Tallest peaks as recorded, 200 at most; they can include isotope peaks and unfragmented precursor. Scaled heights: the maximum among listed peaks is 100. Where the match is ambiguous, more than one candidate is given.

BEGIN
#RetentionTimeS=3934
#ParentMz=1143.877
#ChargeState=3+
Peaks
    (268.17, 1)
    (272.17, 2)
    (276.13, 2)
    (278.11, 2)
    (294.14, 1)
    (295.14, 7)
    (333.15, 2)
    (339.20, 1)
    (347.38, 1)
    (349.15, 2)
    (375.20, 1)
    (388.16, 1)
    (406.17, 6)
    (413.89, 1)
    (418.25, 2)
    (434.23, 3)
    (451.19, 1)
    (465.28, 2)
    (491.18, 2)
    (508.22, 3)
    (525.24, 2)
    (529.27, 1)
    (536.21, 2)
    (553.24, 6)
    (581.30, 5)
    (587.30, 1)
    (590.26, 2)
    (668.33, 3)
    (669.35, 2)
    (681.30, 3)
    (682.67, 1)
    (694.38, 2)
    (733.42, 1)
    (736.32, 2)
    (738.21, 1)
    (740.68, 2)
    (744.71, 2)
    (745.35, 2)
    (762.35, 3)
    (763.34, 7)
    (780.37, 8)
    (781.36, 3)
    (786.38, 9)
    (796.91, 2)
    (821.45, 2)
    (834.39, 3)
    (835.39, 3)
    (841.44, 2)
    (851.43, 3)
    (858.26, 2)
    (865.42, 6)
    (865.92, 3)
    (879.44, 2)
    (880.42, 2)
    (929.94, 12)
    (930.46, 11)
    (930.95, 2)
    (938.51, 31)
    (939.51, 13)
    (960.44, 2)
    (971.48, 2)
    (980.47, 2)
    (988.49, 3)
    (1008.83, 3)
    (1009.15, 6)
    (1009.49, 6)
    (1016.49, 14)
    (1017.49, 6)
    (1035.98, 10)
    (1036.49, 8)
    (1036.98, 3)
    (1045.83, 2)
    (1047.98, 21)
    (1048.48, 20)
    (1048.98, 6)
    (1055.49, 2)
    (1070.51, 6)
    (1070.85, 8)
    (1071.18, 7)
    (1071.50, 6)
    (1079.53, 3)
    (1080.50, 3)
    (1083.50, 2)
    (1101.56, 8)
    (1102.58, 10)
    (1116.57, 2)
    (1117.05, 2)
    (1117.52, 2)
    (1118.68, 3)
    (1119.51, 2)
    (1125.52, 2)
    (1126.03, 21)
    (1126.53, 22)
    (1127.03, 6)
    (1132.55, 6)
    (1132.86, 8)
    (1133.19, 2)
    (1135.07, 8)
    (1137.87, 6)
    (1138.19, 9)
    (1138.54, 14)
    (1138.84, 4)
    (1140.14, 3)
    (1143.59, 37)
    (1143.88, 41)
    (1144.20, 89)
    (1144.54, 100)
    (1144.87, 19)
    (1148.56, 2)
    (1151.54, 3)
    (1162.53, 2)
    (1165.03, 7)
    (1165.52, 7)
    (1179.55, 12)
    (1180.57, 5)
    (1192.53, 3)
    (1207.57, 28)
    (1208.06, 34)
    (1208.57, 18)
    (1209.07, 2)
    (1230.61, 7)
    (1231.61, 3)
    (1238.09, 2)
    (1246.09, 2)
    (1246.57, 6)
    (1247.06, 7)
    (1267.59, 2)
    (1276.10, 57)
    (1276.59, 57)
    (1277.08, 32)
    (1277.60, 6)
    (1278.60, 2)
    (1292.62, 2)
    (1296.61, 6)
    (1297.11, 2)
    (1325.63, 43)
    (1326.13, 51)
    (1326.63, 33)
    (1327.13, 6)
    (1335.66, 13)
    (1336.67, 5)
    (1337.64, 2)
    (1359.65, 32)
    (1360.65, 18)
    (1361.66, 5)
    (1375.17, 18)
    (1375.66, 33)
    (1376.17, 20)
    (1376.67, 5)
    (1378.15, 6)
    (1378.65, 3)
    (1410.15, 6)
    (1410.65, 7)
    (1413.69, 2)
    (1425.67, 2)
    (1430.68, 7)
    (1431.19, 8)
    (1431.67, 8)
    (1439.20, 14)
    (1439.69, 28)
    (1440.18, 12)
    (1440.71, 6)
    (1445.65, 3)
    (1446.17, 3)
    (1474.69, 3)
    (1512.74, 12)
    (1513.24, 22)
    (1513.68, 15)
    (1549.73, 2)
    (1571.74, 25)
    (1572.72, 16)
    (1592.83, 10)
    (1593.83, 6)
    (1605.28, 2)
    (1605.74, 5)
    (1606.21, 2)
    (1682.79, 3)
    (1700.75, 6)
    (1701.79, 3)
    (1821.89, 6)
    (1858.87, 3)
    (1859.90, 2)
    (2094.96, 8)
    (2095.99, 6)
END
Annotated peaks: QF internal (276.13); b3 (278.11); GQF internal (333.15); YGQ internal (349.15); FQV internal (375.20); b4-H2O (388.16); b4 (406.17); y4 (434.23); b5-NH3 (536.21); b5 (553.24); y5 (581.30); b11^2 (668.33); b6 (681.30); y6 (694.38); b7-H2O (762.35); b7-NH3 (763.34); b7 (780.37); y13^2 (786.38); y7 (841.44); b15^2 (865.42); b15^2 isotope (865.92); b8 (879.44); b16^2 (929.94); y8 (938.51); y8 isotope (939.51); a9 (988.49); b9 (1016.49); b9 isotope (1017.49); b18^2 (1035.98); b18^2 isotope (1036.49); b18^2 2nd isotope (1036.98); y18^2 (1047.98); y18^2 isotope (1048.48); y18^2 2nd isotope (1048.98); y27^3 (1070.51); y27^3 isotope (1070.85); y27^3 2nd isotope (1071.18); y9 (1101.56); y19-NH3^2 (1117.52); y19^2 (1126.03); y19^2 isotope (1126.53); y19^2 2nd isotope (1127.03); prec-H2O^3 (1137.87); prec-NH3^3 (1138.19); prec^3 (1143.88); prec^3 isotope (1144.20); prec^3 2nd isotope (1144.54); prec^3 3rd isotope (1144.87); b10-NH3 (1162.53); b20^2 (1165.03); b20^2 isotope (1165.52); b10 (1179.55); y20^2 (1207.57); y20^2 isotope (1208.06); y20^2 2nd isotope (1208.57); y20^2 3rd isotope (1209.07); y10 (1230.61); y10 isotope (1231.61); b21^2 (1246.57); b21^2 isotope (1247.06); y21-NH3^2 (1267.59); y21^2 (1276.10); y22^2 (1325.63); y22^2 isotope (1326.13); y22^2 2nd isotope (1326.63); y22^2 3rd isotope (1327.13); b11 (1335.66); b11 isotope (1336.67); y11 (1359.65); y11 isotope (1360.65); y11 2nd isotope (1361.66); y23^2 (1375.17); y23^2 isotope (1375.66); y23^2 2nd isotope (1376.17); y23^2 3rd isotope (1376.67); y24-NH3^2 (1430.68); y24-NH3^2 isotope (1431.19); y24^2 (1439.20); y24^2 isotope (1439.69); y24^2 2nd isotope (1440.18); y12 (1474.69); y25^2 (1512.74); y25^2 isotope (1513.24); y13 (1571.74); y27^2 (1605.28); y14-H2O (1682.79); y14 (1700.75); b16 (1858.87); y18 (2094.96)
First choice: GYGQFQVVHYRPPAEEPDEEYPFLFTTGR (0.99)
Chemical formula: C159H221N39O47; Monoisotopic mass: 3428.6102 Da; Bond coverage: 21 of 28; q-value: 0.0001

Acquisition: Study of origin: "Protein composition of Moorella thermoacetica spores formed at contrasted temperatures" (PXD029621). The sample was obtained from Moorella thermoacetica ATCC 39073. Spores lysed by bead beating, proteins given a short SDS-PAGE migration and in-gel trypsin digestion; nanoLC C18 75-min gradient on a Q Exactive Plus, data-dependent HCD, label-free spectral counting. Sample details: strain: ATCC 39073; material: spores; treatment: sporulation at 55 °C; medium: meat liver agar; extract: total spore protein extract. Proteins were digested with trypsin. The peptide ions were fragmented by HCD; the mass spectrometer was Exactive Plus.